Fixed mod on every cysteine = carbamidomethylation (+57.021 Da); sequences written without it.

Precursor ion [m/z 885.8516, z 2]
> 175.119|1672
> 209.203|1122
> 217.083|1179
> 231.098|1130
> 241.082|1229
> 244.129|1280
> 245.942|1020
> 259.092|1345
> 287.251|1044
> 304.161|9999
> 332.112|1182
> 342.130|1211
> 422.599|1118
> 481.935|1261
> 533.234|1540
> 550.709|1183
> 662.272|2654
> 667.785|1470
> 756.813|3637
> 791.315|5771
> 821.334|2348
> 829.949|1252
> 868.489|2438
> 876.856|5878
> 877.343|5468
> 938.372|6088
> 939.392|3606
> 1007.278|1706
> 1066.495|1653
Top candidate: EETDDDKFEENDER [99%]
Calculated monoisotopic mass: 1769.6864 Da
Mass error: +1.3 ppm
Share of listed intensity explained: 75%
Cleavages seen: 9 of 13
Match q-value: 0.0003
Annotation:
- y2, 304.16
- y7, 938.37
- precursor-18^2+, 876.86
- y6, 791.32
- precursor-17^2+, 877.34
- y12^2+, 756.81
- y5, 662.27
- y13^2+, 821.33
- y1, 175.12
- y8, 1066.50
- y4, 533.23
- b2, 259.09
- internal DK, 244.13
- b2-18, 241.08
- b3-18, 342.13
- internal TD, 217.08
- a2, 231.10

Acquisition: The peptides result from digestion with trypsin. MS2 fragmentation method: HCD.